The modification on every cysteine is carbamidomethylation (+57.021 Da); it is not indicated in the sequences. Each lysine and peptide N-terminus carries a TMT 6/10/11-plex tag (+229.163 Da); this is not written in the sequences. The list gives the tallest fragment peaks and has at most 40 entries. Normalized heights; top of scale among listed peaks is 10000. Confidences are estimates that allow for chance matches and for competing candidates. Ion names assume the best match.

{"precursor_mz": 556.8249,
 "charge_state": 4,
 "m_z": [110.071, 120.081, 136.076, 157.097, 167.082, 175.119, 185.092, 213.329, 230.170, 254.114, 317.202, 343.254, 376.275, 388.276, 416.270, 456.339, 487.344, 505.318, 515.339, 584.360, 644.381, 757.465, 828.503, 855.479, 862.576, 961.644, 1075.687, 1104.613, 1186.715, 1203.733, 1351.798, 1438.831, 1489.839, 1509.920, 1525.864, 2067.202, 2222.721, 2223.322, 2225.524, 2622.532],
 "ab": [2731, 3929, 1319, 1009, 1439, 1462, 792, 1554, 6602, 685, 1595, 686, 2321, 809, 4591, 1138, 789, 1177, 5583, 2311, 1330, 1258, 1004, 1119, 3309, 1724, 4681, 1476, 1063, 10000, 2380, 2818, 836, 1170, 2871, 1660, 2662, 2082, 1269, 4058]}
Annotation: 376.28: y1; 505.32: y2; 862.58: y3; 961.64: y4; 1075.69: y5; 1351.80: y7; 1438.83: y8; 1525.86: y9; 855.48: y11 2+; 317.20: b1; 416.27: b2; 515.34: b3; 1186.72: y6-H2O; 584.36: b4-H2O; 388.28: a2; 487.34: a3; 157.10: internal SP-CO; 167.08: internal SP-H2O; 185.09: internal SP; 120.08: imm. F; 230.17: tag ion
Leading candidate: SVVSPSSFENVKEK (99%)
Modifications: only the fixed ones; Calculated monoisotopic mass: 2223.2719 Da; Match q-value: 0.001; Taxon: Homo sapiens; Cleavage: one end was not made by the enzyme

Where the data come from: Organism(s): Homo sapiens. The sample: material: esophageal biopsy; multiplexed: Barrett's esophagus, paired adjacent normal and non-Barrett's control biopsies. Cleaved with trypsin. Instrument | Q Exactive HF-X. Charge deconvolution was applied to those fragments whose charge was readable.